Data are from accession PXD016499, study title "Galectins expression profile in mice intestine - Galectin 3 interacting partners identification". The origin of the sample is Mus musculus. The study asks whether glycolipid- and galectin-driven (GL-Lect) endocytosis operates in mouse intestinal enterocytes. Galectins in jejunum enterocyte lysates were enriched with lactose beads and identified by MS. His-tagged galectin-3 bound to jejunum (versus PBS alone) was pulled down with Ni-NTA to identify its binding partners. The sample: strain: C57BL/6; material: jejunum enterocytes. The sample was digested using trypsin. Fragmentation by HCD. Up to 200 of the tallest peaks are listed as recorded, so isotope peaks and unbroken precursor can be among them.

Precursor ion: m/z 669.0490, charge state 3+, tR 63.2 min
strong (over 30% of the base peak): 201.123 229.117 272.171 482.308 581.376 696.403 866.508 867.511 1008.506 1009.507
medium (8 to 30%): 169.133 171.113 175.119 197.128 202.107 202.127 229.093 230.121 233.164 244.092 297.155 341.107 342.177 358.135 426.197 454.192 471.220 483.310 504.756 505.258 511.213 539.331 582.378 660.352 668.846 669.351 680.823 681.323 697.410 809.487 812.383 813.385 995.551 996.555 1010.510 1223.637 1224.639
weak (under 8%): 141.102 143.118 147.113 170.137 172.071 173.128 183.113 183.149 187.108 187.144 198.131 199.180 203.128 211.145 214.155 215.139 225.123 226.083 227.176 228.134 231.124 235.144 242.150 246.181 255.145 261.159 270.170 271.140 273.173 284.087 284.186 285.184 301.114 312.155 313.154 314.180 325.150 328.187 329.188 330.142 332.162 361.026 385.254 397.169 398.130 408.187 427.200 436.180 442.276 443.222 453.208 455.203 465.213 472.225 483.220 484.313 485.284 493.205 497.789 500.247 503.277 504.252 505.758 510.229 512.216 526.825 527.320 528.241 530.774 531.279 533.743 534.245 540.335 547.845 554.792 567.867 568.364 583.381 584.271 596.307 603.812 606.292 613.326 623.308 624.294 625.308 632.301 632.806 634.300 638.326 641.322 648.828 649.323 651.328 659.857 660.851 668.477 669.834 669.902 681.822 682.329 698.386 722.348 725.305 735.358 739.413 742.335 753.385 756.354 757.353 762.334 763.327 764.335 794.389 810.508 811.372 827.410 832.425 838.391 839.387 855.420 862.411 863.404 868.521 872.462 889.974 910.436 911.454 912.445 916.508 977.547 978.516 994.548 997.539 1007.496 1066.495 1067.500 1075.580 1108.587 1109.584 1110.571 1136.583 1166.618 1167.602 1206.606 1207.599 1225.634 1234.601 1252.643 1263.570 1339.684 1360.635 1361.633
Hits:
1) LLPLTKSPLDSTAEPPAVR - 80%
Precursor neutral mass: 2004.125 Da
Peaks accounted for: y1 175.119 | a2 199.180 | b2 227.176 | y5++ 270.170 | y4 442.276 | b9++ 482.308 | y5 539.331 | y5 isotope 540.335 | y7 739.413 | y17++ 889.974 | y12 1252.643 | y13 1339.684
Further peaks fit a co-eluting peptide: IGGNEGIDVPIPR (2+), giving b2 171.113 | b3 228.134 | y2 272.171 | b4 342.177 | y3 385.254 | b5 471.220 | b6 528.241 | y5 581.376 | b7 641.322 | y6 696.403 | b8 756.354 | y7 809.487 | b9 855.420 | y8 866.508 | y9 995.551 | y11 1166.618 | y12 1223.637